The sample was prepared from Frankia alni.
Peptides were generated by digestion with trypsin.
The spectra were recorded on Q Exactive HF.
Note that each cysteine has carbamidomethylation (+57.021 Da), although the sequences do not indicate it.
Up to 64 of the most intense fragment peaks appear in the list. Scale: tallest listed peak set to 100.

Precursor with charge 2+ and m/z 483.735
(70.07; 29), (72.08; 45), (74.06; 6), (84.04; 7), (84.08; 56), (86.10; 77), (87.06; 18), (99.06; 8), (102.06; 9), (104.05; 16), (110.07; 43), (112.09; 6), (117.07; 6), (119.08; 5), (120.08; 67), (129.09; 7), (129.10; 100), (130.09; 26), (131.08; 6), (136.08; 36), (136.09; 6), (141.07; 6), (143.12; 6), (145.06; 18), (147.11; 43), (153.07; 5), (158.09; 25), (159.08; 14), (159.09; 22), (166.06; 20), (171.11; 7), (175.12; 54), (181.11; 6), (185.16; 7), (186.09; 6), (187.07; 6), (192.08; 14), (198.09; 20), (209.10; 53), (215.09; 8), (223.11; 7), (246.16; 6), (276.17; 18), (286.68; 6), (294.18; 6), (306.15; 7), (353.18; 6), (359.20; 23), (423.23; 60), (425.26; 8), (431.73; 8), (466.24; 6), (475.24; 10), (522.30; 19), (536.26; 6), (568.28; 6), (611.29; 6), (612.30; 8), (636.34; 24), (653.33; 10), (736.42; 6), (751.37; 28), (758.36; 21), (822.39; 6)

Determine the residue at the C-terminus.
Arginine, R.

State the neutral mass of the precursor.
Evaluating 2 × (m/z − 1.00728) gives 965.455 Da.

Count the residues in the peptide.
Peptide length = 9 residues.

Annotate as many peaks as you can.
72.08  Imm-V
74.06  Imm-T
87.06  Imm-N
112.09  Imm-R-NH3
117.07  a2+
120.08  Imm-F
145.06  b2+
158.09  y1-NH3+
175.12  y1+
198.09  b3-H2O+
276.17  y2+
423.23  y3+
522.30  y4+
636.34  y5+
751.37  y6+

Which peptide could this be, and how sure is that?
GSADNVFTR 99%

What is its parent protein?
Coenzyme F420-dependent N(5), N(10)-methylenetetrahydromethanopterin reductase (FRAAL3374, Q0RKE0), residues 287 to 295.